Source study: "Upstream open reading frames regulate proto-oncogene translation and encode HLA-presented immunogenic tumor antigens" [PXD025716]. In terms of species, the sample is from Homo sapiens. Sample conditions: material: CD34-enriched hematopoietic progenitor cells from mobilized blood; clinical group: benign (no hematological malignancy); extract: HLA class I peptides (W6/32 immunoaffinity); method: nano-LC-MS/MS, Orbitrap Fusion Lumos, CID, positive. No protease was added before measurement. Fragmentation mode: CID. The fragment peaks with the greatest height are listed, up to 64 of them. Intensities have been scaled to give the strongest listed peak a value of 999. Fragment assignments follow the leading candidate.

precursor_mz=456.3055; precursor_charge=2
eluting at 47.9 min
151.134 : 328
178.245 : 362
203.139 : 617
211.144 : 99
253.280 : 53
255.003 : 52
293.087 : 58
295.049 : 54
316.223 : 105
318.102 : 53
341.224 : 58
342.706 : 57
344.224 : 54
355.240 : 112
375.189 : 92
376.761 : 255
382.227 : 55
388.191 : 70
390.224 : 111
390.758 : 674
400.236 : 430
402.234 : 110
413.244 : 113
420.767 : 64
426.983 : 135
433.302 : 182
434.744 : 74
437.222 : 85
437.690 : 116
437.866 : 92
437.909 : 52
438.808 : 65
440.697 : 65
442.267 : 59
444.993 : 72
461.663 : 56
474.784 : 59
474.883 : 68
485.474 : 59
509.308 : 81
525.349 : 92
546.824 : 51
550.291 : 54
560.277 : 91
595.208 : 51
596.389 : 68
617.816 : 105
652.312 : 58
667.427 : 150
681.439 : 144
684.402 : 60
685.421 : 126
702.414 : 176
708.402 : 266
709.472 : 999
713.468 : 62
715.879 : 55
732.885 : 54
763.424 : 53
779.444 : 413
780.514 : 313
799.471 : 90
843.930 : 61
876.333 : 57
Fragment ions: {"203.139": "y2", "316.223": "y3", "390.758": "b8++", "525.349": "b5", "596.389": "b6", "709.472": "b7", "713.468": "y7", "780.514": "b8"}
Proposed peptide: VVRAVAIAL
How sure: favoured, 75%
Runners-up: ARLALALAL (outside chance, 25%)
More than one peptide fits the precursor and some of the fragments.
Precursor neutral mass: 910.596 Da
Looks chimeric with: VPLAQAQAL, 2+, precursor 455.77. Ions: y4 402.234, b5 509.308, b7 708.402, b8 779.444